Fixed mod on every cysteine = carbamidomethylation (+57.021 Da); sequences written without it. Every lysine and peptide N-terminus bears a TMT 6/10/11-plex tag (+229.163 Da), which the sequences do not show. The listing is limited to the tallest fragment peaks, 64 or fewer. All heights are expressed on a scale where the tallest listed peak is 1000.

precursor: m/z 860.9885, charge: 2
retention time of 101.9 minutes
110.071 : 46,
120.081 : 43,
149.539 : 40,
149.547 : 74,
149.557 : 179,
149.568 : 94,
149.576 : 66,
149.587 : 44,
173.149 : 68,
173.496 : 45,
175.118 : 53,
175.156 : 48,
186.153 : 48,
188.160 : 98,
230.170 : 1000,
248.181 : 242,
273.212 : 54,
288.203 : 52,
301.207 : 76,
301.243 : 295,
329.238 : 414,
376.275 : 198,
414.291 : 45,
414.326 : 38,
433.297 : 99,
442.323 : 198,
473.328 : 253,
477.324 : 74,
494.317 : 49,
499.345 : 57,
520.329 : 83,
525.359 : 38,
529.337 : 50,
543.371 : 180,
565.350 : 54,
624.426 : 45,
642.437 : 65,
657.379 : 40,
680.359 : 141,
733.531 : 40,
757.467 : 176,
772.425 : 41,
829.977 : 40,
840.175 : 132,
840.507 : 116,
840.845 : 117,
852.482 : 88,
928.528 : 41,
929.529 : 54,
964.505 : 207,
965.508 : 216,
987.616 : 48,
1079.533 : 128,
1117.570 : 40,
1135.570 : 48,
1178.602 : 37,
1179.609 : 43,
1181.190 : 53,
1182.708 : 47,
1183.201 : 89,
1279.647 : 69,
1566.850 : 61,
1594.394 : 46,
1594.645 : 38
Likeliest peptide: VITVDGNICSGK - 99%
Modified residues: only the fixed ones
Calculated monoisotopic mass: 1719.9595 Da
Precursor mass error: +1.7 ppm
Matched intensity: 55%
Backbone bonds with an ion: 10 of 11
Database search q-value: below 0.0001
Precursor neutral mass: 1719.962 Da
Peak identities: {"230.170": "intact tag", "301.243": "a1", "329.238": "b1", "376.275": "y1", "414.326": "a2", "433.297": "y2", "442.323": "b2", "520.329": "y3", "525.359": "b3-H2O", "543.371": "b3", "624.426": "b4-H2O", "642.437": "b4", "680.359": "y4", "757.467": "b5", "928.528": "b7", "964.505": "y7", "965.508": "y7 13C", "1079.533": "y8", "1178.602": "y9", "1179.609": "y9 13C", "1279.647": "y10"}

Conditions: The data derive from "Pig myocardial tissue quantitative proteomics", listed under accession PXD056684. The sample analysed here came from Sus scrofa domesticus. Sample details: strain: Large White; material: myocardial tissue. The proteins had been digested by trypsin. Instrument used: Orbitrap Fusion. Fragmentation used: HCD.